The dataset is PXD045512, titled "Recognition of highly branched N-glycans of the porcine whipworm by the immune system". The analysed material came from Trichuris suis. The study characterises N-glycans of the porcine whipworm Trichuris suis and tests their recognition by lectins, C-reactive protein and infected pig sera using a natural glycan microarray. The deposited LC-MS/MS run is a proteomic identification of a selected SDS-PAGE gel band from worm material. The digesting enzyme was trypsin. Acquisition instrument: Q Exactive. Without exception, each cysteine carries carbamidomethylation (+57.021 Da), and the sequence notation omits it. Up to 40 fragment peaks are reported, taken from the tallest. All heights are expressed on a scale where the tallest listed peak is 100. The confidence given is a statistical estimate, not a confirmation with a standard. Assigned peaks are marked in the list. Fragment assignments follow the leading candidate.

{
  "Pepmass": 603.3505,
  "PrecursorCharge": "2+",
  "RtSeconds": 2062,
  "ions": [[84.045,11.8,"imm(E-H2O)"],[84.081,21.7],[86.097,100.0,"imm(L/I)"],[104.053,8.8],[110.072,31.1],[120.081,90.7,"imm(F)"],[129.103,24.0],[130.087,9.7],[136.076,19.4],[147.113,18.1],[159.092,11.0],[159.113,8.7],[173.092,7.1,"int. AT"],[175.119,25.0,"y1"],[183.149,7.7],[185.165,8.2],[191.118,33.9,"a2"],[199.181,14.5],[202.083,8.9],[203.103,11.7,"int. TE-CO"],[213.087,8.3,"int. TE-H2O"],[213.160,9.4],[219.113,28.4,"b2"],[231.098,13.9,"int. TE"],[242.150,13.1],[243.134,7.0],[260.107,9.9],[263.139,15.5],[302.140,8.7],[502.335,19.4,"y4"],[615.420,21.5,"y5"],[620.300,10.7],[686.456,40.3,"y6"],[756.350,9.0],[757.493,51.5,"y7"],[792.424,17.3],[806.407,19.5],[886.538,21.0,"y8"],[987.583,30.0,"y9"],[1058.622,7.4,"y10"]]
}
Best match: FATEAALTILR
Confidence in the match: confident, 99%
Not ruled out: none found
Mods: none | Chemical formula: C55H92N14O16 | Calculated monoisotopic mass: 1204.6816 Da | Mass error: +4.0 ppm | Explained intensity: 63% | Backbone bonds with an ion: 8 of 10 | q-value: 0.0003 | Protein match: T-complex protein 1 subunit alpha (M513_03911, A0A085MDH4) | Location: 558-568 | Species: Trichuris suis | Precursor neutral mass: 1204.686 Da | Order not fixed by the main ion series: T8-L10